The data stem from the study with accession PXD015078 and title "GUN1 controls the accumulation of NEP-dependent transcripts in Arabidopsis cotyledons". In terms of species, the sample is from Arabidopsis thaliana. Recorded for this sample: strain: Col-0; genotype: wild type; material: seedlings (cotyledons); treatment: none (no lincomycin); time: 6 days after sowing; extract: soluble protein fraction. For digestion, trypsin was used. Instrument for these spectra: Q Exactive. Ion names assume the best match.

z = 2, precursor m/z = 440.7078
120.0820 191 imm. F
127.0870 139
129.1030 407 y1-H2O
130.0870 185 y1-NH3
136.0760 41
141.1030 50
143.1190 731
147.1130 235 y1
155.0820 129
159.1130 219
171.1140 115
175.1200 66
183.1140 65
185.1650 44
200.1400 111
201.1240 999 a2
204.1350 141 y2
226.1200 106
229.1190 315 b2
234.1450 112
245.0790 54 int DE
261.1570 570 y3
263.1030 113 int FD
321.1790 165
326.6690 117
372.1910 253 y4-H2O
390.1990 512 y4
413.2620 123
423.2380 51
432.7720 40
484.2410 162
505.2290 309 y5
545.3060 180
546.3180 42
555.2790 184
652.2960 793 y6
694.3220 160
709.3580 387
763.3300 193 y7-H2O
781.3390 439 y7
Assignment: VEFDEGGK, very high
Modified residues: none | Chemical formula: C38H57N9O15 | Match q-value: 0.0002 | Species: Arabidopsis thaliana | Neutral mass: 879.401 Da | Order taken from the database: none